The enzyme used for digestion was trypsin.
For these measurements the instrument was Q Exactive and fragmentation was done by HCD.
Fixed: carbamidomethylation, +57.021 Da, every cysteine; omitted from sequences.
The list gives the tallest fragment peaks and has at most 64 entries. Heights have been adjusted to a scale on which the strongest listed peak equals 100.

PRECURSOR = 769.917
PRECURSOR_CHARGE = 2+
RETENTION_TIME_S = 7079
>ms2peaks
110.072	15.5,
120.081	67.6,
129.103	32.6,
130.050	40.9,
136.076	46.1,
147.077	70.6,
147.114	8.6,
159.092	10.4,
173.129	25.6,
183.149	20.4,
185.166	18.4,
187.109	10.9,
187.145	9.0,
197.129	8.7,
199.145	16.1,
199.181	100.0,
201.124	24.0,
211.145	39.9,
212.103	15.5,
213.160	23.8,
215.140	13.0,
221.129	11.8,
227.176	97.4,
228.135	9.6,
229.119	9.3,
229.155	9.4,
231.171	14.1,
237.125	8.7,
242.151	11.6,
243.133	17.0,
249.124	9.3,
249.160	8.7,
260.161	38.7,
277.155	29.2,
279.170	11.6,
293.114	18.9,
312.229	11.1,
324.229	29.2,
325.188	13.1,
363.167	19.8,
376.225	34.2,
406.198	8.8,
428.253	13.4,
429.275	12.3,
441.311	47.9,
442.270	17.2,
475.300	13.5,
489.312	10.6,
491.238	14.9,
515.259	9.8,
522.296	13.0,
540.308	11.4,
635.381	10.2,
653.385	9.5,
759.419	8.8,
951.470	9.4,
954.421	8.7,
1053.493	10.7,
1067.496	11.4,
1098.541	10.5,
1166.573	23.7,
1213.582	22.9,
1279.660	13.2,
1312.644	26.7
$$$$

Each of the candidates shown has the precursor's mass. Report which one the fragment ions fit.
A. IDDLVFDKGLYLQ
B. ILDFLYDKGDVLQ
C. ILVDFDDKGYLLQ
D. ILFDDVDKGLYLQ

Answer: C (ILVDFDDKGYLLQ).

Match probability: 0.99
Marked peaks:
120.081,imm(F)
130.050,y1-NH3
136.076,imm(Y)
147.077,y1
185.166,internal LV-CO
199.181,a2
213.160,internal LV
227.176,b2
242.151,y2-H2O
243.133,y2-NH3
249.160,internal YL-CO
260.161,y2
277.155,internal YL
1098.541,y9
1166.573,b10
1213.582,y10
1279.660,b11
1312.644,y11